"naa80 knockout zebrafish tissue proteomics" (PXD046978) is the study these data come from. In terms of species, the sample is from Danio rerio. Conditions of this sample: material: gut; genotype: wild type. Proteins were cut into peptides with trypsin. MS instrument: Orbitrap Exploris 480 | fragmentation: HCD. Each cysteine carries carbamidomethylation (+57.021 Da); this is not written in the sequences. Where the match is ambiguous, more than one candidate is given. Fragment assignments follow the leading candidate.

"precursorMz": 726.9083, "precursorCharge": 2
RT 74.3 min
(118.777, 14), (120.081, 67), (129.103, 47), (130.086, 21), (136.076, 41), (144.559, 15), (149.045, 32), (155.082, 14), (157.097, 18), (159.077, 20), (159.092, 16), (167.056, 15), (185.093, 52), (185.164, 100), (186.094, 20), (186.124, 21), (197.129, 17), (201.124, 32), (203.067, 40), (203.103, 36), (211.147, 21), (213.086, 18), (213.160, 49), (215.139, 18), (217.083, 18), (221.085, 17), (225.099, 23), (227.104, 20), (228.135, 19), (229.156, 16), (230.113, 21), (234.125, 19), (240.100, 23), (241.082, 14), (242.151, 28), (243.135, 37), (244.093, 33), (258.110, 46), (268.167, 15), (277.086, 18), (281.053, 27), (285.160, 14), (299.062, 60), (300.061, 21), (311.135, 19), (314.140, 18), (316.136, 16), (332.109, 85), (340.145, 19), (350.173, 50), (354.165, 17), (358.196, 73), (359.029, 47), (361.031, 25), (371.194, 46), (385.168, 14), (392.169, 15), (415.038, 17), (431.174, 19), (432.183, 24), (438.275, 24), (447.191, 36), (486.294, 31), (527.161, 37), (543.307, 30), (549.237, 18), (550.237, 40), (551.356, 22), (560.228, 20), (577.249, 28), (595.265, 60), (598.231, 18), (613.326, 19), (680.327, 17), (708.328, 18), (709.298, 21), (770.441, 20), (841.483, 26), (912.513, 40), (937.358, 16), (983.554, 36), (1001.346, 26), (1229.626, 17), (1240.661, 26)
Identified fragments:
- y3+ +PEL, 358.196
- y4+ +K, 486.294
- y5+ +G, 543.307
- y7+ +NL, 770.441
- y8+ +A, 841.483
- y9+ +A, 912.513
- y10+ +A, 983.554
- y12+ +EQ, 1240.661
- b2+ +VI, 213.160
- y2-H2O+, 243.135
- a2+, 185.164
Best candidate: VIEQAAANLGKPEL
Certainty: 99%
PTMs: none | Theoretical neutral mass: 1451.7984 Da | Mass error: +2.5 ppm | Matched intensity: 20% | Protein match: Saccharopine dehydrogenase-like oxidoreductase (sccpdha.1, Q6DHB9) | Protein's organism: Danio rerio | Measured neutral mass: 1451.802 Da | Cleavage: one end was not made by the enzyme | Stretches of unproven order: V1-I2, E3-Q4, N8-L9, P12-L14